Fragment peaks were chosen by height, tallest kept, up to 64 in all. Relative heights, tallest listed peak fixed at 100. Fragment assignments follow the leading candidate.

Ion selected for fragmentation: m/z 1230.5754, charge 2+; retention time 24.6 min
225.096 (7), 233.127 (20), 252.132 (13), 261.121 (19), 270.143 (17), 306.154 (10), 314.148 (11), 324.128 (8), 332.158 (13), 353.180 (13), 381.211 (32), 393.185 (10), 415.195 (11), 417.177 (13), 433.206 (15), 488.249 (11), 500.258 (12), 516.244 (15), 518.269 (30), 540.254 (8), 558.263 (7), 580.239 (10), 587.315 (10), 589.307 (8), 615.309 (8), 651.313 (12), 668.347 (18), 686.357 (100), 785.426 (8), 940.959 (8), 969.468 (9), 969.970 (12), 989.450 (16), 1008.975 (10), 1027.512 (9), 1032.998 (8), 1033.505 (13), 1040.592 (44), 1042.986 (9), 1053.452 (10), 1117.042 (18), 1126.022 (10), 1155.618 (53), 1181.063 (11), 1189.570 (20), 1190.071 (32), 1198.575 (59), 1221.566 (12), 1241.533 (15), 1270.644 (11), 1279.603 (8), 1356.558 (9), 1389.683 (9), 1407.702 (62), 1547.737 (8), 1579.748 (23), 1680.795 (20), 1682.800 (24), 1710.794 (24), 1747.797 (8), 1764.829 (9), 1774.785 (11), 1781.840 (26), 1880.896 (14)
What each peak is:
686.36	y6
1407.70	y12
1198.58	p-CH4SO++
1155.62	y10
1040.59	y9
381.21	y3
518.27	y4
1781.84	y16
1710.79	b16-CH4SO
1579.75	y14
1680.80	y15
233.13	a2
261.12	b2
668.35	y6-H2O
270.14	internal PAT
989.45	b10-CH4SO
1241.53	b12-CH4SO
516.24	b5-CH4SO
433.21	b4
1880.90	y17
252.13	internal PAT-H2O
417.18	internal PATM(+15.99)
332.16	b3
1221.57	p-H2O++
500.26	y4-H2O
314.15	b3-H2O
415.20	b4-H2O
1270.64	y11
1774.79	b16
306.15	internal PAH
1053.45	b10
580.24	b5
393.19	internal PAHS
1356.56	b13-CH4SO
1389.68	y12-H2O
1764.83	y16-NH3
615.31	b6-CH4SO
785.43	y7
589.31	y5
540.25	internal PAHSF
940.96	y17++
225.10	internal HS
Candidate: YPATM(+15.99)VTTGDHDDRVVPAHSFK
Posterior probability: 99%
Molecular formula: C107H162N30O35S
Calculated monoisotopic mass: 2459.1540 Da
Mass error: -7.2 ppm
Matched intensity: 76%
Bonds covered: 16 of 21
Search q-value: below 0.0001
Order taken from the database: Y1-P2, G9-D10, R14-V15, S20-K22

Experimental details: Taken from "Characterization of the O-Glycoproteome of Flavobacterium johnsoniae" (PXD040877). The material is from Flavobacterium johnsoniae UW101. Recorded for this sample: strain: UW101; material: soluble fraction; extract: SDS-PAGE gel bands, trypsin digest. Protein digestion was performed with trypsin. MS/MS acquired on Orbitrap Fusion Lumos.